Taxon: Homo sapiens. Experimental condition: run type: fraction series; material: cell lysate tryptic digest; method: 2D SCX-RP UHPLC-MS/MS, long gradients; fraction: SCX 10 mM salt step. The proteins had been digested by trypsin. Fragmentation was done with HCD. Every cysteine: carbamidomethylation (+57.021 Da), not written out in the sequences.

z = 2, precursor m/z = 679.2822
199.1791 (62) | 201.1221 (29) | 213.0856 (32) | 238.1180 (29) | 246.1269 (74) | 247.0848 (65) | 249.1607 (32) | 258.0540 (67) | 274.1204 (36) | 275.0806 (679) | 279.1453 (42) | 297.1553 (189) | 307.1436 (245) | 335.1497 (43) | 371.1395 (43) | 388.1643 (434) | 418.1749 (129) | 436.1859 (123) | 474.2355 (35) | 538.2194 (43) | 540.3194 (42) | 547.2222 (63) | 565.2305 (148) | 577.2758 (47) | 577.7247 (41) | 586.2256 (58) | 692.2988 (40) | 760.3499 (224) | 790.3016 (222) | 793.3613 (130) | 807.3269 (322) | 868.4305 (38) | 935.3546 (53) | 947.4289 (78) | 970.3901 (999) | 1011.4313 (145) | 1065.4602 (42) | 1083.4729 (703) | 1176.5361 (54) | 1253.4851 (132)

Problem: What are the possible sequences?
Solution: NCLYQNEECK
Probability: 0.99
Other candidates: n/a

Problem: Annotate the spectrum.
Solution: 246.1269 is CL-CO internal | 247.0848 is a2+ | 258.0540 is b2-NH3+ | 274.1204 is CL internal | 275.0806 is b2+ | 307.1436 is y2+ | 371.1395 is b3-NH3+ | 388.1643 is b3+ | 418.1749 is y3-H2O+ | 436.1859 is y3+ | 547.2222 is y4-H2O+ | 565.2305 is y4+ | 790.3016 is y6-NH3+ | 807.3269 is y6+ | 970.3901 is y7+ | 1065.4602 is y8-H2O+ | 1083.4729 is y8+